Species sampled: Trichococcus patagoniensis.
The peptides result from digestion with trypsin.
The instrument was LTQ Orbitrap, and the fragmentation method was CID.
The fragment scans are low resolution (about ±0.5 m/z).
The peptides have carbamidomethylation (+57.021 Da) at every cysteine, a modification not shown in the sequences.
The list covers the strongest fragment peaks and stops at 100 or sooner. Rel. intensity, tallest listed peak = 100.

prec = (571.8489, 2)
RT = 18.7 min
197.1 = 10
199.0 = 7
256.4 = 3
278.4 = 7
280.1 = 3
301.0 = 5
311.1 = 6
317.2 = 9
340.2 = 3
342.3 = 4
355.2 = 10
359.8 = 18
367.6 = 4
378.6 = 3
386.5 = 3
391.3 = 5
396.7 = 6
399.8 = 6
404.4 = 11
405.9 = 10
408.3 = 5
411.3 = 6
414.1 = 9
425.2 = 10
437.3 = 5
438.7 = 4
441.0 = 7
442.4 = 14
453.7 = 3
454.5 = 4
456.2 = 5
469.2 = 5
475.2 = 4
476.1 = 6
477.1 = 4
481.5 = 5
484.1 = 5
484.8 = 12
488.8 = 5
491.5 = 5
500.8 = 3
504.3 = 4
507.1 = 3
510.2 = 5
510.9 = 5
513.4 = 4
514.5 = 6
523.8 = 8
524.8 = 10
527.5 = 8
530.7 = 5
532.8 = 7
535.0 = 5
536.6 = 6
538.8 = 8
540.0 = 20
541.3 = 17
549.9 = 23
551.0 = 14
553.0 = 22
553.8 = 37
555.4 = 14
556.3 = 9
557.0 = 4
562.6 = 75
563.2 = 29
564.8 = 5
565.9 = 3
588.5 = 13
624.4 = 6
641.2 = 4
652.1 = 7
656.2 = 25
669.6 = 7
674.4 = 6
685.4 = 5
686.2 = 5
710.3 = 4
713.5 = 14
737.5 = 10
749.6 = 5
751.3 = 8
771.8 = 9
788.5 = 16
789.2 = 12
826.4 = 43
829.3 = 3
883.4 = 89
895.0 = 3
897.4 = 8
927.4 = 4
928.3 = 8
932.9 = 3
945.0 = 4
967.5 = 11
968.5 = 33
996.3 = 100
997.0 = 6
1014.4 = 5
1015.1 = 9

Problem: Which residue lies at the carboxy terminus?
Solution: Residue: lysine (K).

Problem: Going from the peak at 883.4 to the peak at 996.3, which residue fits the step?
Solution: Difference 112.9, in line with leucine or isoleucine (L/I) (residue mass 113.1).

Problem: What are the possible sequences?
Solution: VVREATGLGLK
Estimated confidence: 99%
Lower-ranked matches: n/a

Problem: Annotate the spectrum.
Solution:
317.2,y3+
355.2,b3+
442.4,b9++
456.2,a4+
555.4,b5+
562.6,p-H2O++
588.5,y6+
656.2,b6+
713.5,b7+
788.5,y8+
826.4,b8+
883.4,b9+
996.3,b10+

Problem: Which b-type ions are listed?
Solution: b3, b5, b6, b7, b8, b9 and b10.

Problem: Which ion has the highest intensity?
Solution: You are looking at b10+ at m/z 996.3, which corresponds to the first 10 residues (VVREATGLGL), charge 1+.